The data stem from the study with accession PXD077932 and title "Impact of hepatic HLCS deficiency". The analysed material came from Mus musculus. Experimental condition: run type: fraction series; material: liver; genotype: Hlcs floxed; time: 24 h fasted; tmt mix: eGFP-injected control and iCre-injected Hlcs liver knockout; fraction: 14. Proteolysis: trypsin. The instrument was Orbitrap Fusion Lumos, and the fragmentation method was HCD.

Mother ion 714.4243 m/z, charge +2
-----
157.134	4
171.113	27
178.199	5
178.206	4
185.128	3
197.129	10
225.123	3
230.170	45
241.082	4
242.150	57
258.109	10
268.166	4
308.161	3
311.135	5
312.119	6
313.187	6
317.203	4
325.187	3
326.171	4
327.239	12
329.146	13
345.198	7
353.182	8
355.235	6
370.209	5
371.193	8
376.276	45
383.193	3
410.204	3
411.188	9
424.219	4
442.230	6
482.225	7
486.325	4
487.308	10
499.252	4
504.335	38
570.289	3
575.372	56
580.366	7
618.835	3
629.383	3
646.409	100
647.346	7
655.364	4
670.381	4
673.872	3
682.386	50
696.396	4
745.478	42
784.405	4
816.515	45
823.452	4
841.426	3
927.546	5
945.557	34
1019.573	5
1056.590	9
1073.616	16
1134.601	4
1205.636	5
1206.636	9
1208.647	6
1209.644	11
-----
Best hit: LGALQEAVAAQK[+229.1629] 0.99
Mods: a TMT 6/10/11-plex tag on K12 | Formula: C60[13C]4H111N16[15N]O19 | Matched intensity: 73% | Cleavages seen: 10 of 11 | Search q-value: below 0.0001 | Observed mass: 1426.834 Da
Peak identities: [(157.134, "internal AL-CO"), (171.113, "b2"), (185.128, "internal AL"), (230.170, "whole tag"), (242.150, "b3"), (258.109, "internal QE"), (311.135, "internal QEA-H2O"), (313.187, "internal ALQ"), (327.239, "a4"), (329.146, "internal QEA"), (353.182, "internal LQE-H2O"), (355.235, "b4"), (370.209, "internal GALQ"), (371.193, "internal LQE"), (376.276, "y1"), (442.230, "internal ALQE"), (486.325, "y2-H2O"), (487.308, "y2-NH3"), (504.335, "y2"), (575.372, "y3"), (646.409, "y4"), (745.478, "y5"), (816.515, "y6"), (927.546, "y7-H2O"), (945.557, "y7"), (1056.590, "y8-NH3"), (1073.616, "y8")]